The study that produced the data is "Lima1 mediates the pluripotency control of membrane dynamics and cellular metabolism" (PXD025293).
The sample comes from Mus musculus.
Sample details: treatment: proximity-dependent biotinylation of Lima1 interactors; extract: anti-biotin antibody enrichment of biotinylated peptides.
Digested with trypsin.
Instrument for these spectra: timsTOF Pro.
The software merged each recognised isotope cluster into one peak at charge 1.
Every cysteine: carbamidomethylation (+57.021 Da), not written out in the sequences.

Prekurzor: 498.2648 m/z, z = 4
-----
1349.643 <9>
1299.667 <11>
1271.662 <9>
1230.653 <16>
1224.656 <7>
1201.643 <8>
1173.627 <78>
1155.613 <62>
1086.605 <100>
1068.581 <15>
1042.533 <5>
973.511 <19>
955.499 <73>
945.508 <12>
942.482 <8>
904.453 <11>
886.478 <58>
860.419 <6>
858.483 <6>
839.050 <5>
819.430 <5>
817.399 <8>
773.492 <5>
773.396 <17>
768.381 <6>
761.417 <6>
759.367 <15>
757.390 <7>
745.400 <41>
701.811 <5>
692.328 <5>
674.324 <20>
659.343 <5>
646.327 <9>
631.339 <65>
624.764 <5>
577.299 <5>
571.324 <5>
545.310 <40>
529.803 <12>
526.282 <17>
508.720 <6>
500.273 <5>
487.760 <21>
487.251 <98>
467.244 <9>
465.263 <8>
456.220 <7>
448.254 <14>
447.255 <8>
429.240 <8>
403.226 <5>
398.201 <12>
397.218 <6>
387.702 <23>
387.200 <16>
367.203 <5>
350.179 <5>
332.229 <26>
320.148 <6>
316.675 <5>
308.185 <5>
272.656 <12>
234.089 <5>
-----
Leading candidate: GHRHWVLSISWSPDGKK (confidence 0.99)
Modified residues: none
Formula: C91H136N28O23
Share of listed intensity explained: 67%
Protein match: Notchless protein homolog 1 (Nle1, Q8VEJ4)
Protein positions: 154-170
Fragment ions: 272.656 is y5(2+) | 332.229 is y3 | 387.200 is b6(2+) | 398.201 is int(PDGK) | 429.240 is y4-H2O | 447.255 is y4 | 487.251 is b8(2+) | 500.273 is y9-H2O(2+) | 631.339 is y6 | 646.327 is a5 | 674.324 is b5 | 745.400 is a6 | 773.396 is b6 | 858.483 is a7 | 886.478 is b7 | 904.453 is y8 | 955.499 is b8-H2O | 973.511 is b8 | 1068.581 is b9-H2O | 1086.605 is b9 | 1155.613 is b10-H2O | 1173.627 is b10